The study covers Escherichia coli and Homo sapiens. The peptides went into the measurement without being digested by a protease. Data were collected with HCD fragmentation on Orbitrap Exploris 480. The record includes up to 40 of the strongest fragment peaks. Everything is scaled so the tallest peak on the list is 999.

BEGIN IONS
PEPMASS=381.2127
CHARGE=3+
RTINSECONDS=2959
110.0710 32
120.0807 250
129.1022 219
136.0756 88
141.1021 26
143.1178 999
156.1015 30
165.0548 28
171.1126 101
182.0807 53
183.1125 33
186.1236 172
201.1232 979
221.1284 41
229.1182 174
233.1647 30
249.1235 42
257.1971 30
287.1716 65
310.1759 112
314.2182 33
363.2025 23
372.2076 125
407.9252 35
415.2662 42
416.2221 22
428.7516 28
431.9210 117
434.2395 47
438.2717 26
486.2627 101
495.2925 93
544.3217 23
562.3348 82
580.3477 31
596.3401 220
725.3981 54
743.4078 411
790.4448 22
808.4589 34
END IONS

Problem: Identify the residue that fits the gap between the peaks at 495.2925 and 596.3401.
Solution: Observed difference: 101.0476. Matching residue: threonine (T). Residue mass: 101.0477.

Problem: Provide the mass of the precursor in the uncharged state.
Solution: Taking the proton mass 1.00728 off the m/z and then multiplying by 3 gives 1140.616 Da.

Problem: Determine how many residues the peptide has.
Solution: It has 10 residues.

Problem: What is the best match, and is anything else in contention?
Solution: GIDIFTGKKY, 0.99

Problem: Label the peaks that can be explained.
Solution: 120.0807: F immonium, 136.0756: Y immonium, 143.1178: a2, 171.1126: b2, 182.0807: y1, 186.1236: internal GK, 201.1232: internal ID-CO, 221.1284: internal FT-CO, 229.1182: internal ID, 249.1235: internal FT, 257.1971: internal KK, 287.1716: internal TGK, 310.1759: y2, 314.2182: internal GKK, 363.2025: y6-H2O++, 372.2076: y6++, 415.2662: internal TGKK, 428.7516: y7++, 434.2395: internal FTGK, 438.2717: y3, 486.2627: y8++, 495.2925: y4, 596.3401: y5, 725.3981: y6-H2O, 743.4078: y6